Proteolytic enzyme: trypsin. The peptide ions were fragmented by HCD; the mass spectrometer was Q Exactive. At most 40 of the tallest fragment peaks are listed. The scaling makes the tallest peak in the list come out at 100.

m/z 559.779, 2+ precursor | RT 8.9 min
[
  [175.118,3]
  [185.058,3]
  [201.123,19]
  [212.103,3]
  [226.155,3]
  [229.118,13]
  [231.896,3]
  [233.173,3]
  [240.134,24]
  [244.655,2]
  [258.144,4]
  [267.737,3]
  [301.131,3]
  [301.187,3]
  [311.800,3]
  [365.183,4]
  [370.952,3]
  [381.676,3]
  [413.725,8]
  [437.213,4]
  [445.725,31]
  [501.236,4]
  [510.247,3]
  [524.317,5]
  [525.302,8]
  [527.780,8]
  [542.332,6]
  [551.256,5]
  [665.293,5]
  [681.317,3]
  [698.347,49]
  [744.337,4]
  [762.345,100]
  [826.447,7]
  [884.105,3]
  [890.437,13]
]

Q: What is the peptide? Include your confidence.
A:
  VEKPNGEM[+15.9949]AK (0.99)

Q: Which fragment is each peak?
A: 762.345 = y7, 698.347 = y7-CH4SO, 445.725 = y8^2, 240.134 = int(EK-H2O), 201.123 = a2, 890.437 = y8, 229.118 = b2, 527.780 = precursor-CH4SO^2, 413.725 = y8-CH4SO^2, 826.447 = y8-CH4SO, 665.293 = y6, 551.256 = y5, 365.183 = y3, 437.213 = y8-NH3^2, 501.236 = y9-H2O^2, 258.144 = int(EK), 744.337 = y7-H2O, 301.187 = y3-CH4SO, 381.676 = y7^2, 226.155 = int(KP), 212.103 = int(PN), 510.247 = y9^2

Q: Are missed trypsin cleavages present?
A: No.

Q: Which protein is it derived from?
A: Eukaryotic translation initiation factor 3 subunit J-A-like (LOC104231997, A0A1U7X149, Nicotiana sylvestris), residues 203 to 212; it is shared, with other genes numbering 1.

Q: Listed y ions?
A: y3, y5, y6, y7, y8 and y9.